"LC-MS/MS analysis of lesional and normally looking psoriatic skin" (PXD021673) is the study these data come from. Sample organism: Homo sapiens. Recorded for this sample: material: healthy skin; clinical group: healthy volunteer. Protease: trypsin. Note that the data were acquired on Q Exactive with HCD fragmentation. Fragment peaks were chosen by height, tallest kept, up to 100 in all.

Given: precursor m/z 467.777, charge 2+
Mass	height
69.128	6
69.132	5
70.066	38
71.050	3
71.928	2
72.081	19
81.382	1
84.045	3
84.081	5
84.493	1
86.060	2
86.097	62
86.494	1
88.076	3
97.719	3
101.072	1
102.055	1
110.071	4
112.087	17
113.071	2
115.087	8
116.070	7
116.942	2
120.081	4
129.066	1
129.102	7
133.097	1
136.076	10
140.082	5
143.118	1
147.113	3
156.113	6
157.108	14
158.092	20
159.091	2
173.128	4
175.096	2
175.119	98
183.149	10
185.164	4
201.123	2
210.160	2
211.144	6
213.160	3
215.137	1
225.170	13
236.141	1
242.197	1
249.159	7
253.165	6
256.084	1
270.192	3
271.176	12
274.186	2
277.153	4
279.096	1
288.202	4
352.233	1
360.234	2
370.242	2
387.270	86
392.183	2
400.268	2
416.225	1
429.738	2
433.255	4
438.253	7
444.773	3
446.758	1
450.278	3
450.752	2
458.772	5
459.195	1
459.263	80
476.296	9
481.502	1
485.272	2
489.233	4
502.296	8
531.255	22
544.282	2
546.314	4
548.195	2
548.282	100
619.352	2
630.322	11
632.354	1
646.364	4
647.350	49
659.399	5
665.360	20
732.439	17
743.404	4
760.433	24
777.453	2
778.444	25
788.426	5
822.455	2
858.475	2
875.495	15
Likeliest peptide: RLYDVLR - near certain
Monoisotopic mass: 933.5396 Da
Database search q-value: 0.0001
Taxon: Homo sapiens
Order taken from the database: none
Peak labels: 72.08 imm V, 86.10 imm L/I, 112.09 imm R-NH3, 136.08 imm Y, 157.11 y1-H2O, 158.09 y1-NH3, 175.12 y1, 185.16 int. VL-CO, 213.16 int. VL, 242.20 a2, 249.16 int. LY-CO, 253.17 b2-NH3, 270.19 b2, 271.18 y2-NH3, 277.15 int. LY, 279.10 int. YD, 288.20 y2, 370.24 y3-NH3, 387.27 y3, 392.18 int. LYD, 416.23 b3-NH3, 433.26 b3, 458.77 precursor-H2O(2+), 459.26 precursor-NH3(2+), 485.27 y4-NH3, 502.30 y4, 531.26 b4-NH3, 548.28 b4, 619.35 a5, 630.32 b5-NH3, 647.35 b5, 665.36 y5, 732.44 a6, 743.40 b6-NH3, 760.43 b6, 778.44 y6